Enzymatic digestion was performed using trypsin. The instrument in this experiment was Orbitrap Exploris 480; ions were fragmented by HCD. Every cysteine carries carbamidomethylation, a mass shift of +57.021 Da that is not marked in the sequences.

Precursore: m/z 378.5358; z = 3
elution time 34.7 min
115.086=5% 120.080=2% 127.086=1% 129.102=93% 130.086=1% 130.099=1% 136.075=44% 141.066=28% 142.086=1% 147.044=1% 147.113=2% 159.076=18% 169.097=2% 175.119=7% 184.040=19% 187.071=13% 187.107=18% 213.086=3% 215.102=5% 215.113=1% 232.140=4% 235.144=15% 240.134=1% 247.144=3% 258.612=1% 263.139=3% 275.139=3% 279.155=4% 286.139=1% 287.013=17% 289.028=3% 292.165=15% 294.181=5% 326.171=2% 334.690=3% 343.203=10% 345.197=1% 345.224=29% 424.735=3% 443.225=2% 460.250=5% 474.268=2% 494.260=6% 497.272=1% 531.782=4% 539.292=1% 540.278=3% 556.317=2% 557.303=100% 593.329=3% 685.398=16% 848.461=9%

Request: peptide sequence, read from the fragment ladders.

A neutral mass of 1132.586 Da follows from the precursor at m/z 378.5358 with charge 3+.

y series, C-terminal residue first, counted from water plus a proton (19.018):
y1 175.119: +156.101 = R
y2 232.140: +57.021 = G
y3 345.224: +113.084 = L/I
y4 460.250: +115.026 = tentatively D
y5 557.303: +97.053 = P
y6 685.398: +128.095 = K
y7 848.461: +163.063 = Y
Spacing between the final y ion and MH+: 285.13 = perhaps E + R, or V + W (order unknown)

b fragments, read from the N-terminus, starting with one proton (1.007):
b(n) 187.071: +186.064 = perhaps W, or A + D, or E + G (order unknown)
b(n) 286.139: +99.068 = V

Sequence with mass gaps: (186.064 Da)VYKP(115.026 Da)LGR. Mass does not tell L from I, so L stands for either.

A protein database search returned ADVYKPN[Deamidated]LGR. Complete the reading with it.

186.064 = AD (calculated 186.064)
115.026 = N[Deamidated] (calculated 115.027)
Total: 1132.588 Da calculated, 1132.586 Da from the precursor.

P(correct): 99%
Explained peaks: 175.119 -> y1, 232.140 -> y2, 345.224 -> y3, 460.250 -> y4, 557.303 -> y5, 279.155 -> y5(2+), 685.398 -> y6, 343.203 -> y6(2+), 848.461 -> y7, 424.735 -> y7(2+), 474.268 -> y8(2+), 531.782 -> y9(2+), 187.071 -> b2, 286.139 -> b3, 215.113 -> y2-17, 443.225 -> y4-17, 540.278 -> y5-17, 334.690 -> y6-17(2+), 159.076 -> a2, 187.107 -> internal DV-28, 213.086 -> internal PN[Deamidated], 215.102 -> internal DV, 235.144 -> internal VY-28, 263.139 -> internal VY, 292.165 -> internal YK, 326.171 -> internal PN[Deamidated]L, 136.075 -> imm(Y)